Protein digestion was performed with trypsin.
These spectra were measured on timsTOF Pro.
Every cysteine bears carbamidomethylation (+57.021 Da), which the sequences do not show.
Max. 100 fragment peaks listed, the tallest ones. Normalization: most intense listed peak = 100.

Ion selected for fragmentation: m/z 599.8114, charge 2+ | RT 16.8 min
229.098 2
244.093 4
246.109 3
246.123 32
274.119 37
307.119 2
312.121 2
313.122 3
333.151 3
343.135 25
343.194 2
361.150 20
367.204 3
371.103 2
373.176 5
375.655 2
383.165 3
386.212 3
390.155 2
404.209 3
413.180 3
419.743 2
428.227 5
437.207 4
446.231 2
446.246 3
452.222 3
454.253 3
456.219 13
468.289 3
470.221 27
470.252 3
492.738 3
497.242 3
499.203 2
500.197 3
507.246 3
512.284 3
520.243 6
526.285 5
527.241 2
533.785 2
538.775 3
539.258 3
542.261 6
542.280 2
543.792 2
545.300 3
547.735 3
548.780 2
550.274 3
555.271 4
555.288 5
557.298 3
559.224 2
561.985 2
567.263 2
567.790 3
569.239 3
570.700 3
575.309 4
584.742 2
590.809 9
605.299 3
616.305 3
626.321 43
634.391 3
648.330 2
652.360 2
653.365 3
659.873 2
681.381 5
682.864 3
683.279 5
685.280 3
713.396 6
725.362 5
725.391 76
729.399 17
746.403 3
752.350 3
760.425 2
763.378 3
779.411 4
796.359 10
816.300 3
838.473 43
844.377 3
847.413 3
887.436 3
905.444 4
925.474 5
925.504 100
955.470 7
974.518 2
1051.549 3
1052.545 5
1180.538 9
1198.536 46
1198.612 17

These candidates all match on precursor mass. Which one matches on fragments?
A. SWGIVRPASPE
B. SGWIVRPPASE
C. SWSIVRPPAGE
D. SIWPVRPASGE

C, SWSIVRPPAGE. Matched b and y ions by option: 4 for A, 2 for B, 10 for C and 4 for D.

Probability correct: 99%
Ions assigned: 246.123 [a2], 274.119 [b2], 333.151 [a3], 343.135 [b3-H2O], 361.150 [b3], 419.743 [y8++], 454.253 [y9-H2O++], 456.219 [b4-H2O], 470.221 [y5], 526.285 [b10++], 555.288 [b5-H2O], 590.809 [prec-H2O++], 626.321 [y6], 725.391 [y7], 729.399 [b6], 838.473 [y8], 925.504 [y9], 1198.612 [prec]